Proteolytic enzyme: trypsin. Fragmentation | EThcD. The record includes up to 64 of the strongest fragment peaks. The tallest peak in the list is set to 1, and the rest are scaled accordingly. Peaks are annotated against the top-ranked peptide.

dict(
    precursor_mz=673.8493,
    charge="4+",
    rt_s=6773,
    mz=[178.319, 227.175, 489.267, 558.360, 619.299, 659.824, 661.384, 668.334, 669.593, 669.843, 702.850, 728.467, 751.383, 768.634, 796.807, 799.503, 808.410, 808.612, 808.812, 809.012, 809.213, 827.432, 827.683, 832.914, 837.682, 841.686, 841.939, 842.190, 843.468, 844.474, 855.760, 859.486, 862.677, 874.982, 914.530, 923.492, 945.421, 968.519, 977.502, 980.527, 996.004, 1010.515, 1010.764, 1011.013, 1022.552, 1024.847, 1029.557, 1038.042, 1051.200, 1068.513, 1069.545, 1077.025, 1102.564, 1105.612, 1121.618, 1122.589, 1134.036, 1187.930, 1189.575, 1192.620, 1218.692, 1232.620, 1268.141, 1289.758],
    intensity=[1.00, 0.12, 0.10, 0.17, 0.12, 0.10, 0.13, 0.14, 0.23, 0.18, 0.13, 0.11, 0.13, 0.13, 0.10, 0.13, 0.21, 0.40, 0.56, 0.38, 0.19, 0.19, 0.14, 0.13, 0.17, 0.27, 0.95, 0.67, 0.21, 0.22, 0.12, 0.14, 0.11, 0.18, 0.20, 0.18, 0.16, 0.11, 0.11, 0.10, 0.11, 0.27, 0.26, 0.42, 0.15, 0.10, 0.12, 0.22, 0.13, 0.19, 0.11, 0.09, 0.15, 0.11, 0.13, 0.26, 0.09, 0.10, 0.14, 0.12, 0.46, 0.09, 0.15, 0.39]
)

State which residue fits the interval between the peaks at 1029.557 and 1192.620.
The match is tyrosine (Y): gap 163.063, residue mass 163.063.

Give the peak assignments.
c_5	558.360
z_5	619.299
p-NH3++++	669.593
p-NH3++++ isotope	669.843
y_12++	702.850
c_7	728.467
z_13++	751.383
c_8	799.503
z_14++	832.914
c_16++	874.982
c_9	914.530
b_17++	923.492
z_8	945.421
c_18++	980.527
c_10	1029.557
c_19++	1038.042
z_19++	1068.513
c_20++	1102.564
z_21++	1189.575
c_11	1192.620
c_22++	1232.620
c_23++	1268.141

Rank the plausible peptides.
IKGLELGADDYLAKPFNPDELM[+15.9949]AR 0.99
Another precursor seems to contribute: ILVYSGLIDNLK (2+, m/z 674.40): b_2 227.175, y_4 489.267, y_8 859.486, y_9 1022.552, y_10 1121.618